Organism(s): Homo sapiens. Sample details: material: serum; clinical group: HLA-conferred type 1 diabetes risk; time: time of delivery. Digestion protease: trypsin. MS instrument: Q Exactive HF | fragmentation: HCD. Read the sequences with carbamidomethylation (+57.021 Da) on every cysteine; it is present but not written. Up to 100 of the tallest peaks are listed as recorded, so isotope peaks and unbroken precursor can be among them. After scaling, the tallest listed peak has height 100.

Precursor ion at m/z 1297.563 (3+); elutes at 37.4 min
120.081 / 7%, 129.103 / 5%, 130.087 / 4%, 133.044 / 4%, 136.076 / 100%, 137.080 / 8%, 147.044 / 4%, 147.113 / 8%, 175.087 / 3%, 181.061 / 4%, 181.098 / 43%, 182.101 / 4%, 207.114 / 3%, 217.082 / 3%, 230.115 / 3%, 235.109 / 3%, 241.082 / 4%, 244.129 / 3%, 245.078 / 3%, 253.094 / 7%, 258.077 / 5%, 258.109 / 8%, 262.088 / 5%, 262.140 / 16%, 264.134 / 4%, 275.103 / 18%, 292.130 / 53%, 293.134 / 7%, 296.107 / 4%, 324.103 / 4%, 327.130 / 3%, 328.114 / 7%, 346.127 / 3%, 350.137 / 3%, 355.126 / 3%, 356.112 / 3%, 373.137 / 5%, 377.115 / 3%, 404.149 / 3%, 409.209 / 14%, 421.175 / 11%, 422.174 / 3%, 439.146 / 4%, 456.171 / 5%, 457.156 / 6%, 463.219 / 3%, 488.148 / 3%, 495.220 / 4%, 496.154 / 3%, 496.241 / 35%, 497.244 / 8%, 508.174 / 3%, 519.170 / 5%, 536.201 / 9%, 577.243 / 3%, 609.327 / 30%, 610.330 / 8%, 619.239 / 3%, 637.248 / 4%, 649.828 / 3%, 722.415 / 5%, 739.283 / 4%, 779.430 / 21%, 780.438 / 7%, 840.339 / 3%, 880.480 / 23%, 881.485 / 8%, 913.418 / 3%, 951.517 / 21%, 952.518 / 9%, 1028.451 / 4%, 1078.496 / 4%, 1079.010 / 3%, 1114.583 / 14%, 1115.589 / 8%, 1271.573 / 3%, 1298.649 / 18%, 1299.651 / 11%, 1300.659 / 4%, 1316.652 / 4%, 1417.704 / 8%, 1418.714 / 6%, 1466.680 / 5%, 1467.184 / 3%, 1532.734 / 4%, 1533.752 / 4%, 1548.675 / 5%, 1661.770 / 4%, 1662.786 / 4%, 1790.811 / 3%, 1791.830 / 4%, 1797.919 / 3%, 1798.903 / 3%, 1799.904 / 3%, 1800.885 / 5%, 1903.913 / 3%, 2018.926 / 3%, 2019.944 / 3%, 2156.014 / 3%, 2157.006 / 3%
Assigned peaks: y1 +K 147.113, y2 +D 262.140, y3 +F 409.209, y4 +S 496.241, y5 +L 609.327, y6 +I 722.415, y7 +G 779.430, y8 +T 880.480, y9 +A 951.517, y10 +Y 1114.583, y11 +W(+15.99) 1316.652, y12 +T 1417.704, y13 +D 1532.734, y14 +E 1661.770, y15 +E 1790.811, y16 +L 1903.913, y17 +D 2018.926, y18^2+ +H 1078.496, b2 +YQ 292.130, b3 +E 421.175, b4 +D 536.201, b5 +T 637.248, y1-H2O 129.103, y1-NH3 130.087, y2-H2O 244.129, y11-H2O^2+ 649.828, b2-NH3 275.103, b3-NH3 404.149, b4-NH3 519.170, b5-H2O 619.239, a2 264.134, YA-CO internal 207.114, DT internal 217.082, ATG internal 230.115, YA internal 235.109, ED internal 245.078, HD internal 253.094, QE internal 258.109, TC internal 262.088, CY-CO internal 296.107, CY internal 324.103, EDT-H2O internal 328.114, EDT internal 346.127, SFD internal 350.137, QED-H2O internal 355.126, QED internal 373.137, DTC internal 377.115, LSFD internal 463.219, HDLE internal 495.220, CYGD internal 496.154, immonium F 120.081, immonium C(cam) 133.044, immonium Y 136.076, immonium Y 13C 137.080, b2 13C 293.134, b3 13C 422.174, y4 13C 497.244, y5 13C 610.330, y7 13C 780.438, y8 13C 881.485, y9 13C 952.518, y10 13C 1115.589, y12 13C 1418.714, y14 13C 1662.786, y15 13C 1791.830, y17 13C 2019.944
Sequence: YQEDTCYGDAGSAFAVHDLEEDTW(+15.99)YATGILSFDK
Estimated confidence: 90%
Modifications: oxidation on W24
Formula: C172H240N40O62S
Calculated mass: 3889.6577 Da
Bonds covered: 22 of 33
Protein match: Haptoglobin (HP, P00738)
Protein's organism: Homo sapiens
Neutral mass: 3889.667 Da